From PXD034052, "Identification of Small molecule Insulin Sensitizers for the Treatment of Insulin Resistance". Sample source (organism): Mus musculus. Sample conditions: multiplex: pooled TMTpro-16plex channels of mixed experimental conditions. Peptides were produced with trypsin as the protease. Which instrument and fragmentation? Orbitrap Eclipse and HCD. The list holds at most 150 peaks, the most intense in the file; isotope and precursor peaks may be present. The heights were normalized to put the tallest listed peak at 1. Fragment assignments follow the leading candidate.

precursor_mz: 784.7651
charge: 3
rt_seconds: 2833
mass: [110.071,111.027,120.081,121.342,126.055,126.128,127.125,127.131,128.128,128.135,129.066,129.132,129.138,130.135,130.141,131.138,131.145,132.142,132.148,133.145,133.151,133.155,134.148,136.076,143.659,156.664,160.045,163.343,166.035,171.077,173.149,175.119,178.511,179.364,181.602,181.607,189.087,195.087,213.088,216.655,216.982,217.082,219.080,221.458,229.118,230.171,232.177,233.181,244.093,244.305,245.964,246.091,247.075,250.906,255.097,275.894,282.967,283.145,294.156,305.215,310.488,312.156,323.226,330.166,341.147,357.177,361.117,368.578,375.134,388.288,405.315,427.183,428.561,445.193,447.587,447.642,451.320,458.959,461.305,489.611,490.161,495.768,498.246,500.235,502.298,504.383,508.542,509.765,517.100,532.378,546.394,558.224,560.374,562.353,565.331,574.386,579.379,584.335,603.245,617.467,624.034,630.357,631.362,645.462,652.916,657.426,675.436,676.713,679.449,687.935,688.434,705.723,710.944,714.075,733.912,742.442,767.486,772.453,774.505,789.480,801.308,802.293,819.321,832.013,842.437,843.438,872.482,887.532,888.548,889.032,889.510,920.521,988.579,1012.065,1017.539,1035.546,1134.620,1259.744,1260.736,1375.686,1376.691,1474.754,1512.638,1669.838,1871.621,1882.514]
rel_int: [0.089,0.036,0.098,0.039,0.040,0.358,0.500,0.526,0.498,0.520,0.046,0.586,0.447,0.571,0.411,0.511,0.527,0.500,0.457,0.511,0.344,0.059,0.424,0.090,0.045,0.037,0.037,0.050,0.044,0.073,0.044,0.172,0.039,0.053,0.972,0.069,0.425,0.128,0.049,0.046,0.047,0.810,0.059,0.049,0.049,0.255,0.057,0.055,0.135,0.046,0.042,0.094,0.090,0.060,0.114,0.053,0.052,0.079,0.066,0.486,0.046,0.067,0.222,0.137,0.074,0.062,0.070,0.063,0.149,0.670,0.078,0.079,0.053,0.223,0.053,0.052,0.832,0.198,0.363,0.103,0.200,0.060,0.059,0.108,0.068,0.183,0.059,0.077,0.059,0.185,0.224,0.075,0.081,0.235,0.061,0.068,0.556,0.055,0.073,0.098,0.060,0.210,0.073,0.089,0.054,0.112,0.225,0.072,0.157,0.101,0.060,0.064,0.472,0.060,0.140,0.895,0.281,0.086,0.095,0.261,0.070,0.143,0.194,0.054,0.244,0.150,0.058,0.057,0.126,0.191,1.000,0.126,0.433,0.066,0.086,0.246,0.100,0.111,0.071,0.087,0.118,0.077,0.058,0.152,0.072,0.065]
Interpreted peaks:
ion	m/z
y1 +K[TMTpro]	451.320
y2 +Q	579.379
y3 +Y	742.442
y4 +F	889.510
y5 +V	988.579
y6++ +K[TMTpro]	710.944
y7++ +I	767.486
y8++ +E	832.013
y9++ +N	889.032
y11++ +DM	1012.065
b2 +SE	217.082
b3 +I	330.166
b4 +D	445.193
b7 +MNE	819.321
y2-NH3	562.353
y4-NH3	872.482
b3-H2O	312.156
b4-H2O	427.183
b5-H2O	558.224
b7-H2O	801.308
b7-NH3	802.293
a2	189.087
internal DM-CO	219.080
internal ID	229.118
internal NE	244.093
internal MN	246.091
internal DM	247.075
internal NEI	357.177
internal DMN	361.117
internal MNE	375.134
internal DMNE	490.161
internal K[TMTpro]V-CO	504.383
internal K[TMTpro]V	532.378
internal IK[TMTpro]	546.394
internal IK[TMTpro]V	645.462
internal EIK[TMTpro]-H2O	657.426
internal EIK[TMTpro]	675.436
internal K[TMTpro]VF	679.449
internal EIK[TMTpro]V	774.505
internal NEIK[TMTpro]	789.480
immonium F	120.081
immonium Y	136.076
intact tag	305.215
reporter	126.128
reporter	127.125
reporter	127.131
reporter	128.128
reporter	128.135
reporter	129.132
reporter	129.138
reporter	130.135
reporter	130.141
reporter	131.138
reporter	131.145
reporter	132.142
reporter	132.148
reporter	133.145
reporter	133.151
reporter	133.155
reporter	134.148
Possible identities:
* SEIDMNEIK[TMTpro]VFYQK[TMTpro] (0.99)
PTMs: a TMTpro tag on K9 and a TMTpro tag on K14
Molecular formula: C94[13C]14H172N20[15N]4O31S
Monoisotopic mass: 2351.2692 Da
Mass error: +1.8 ppm
Explained intensity: 67%
Source protein: Annexin A1 (Anxa1, P10107)
Protein positions: 304-317
Organism: Mus musculus
Stretches of unproven order: S1-E2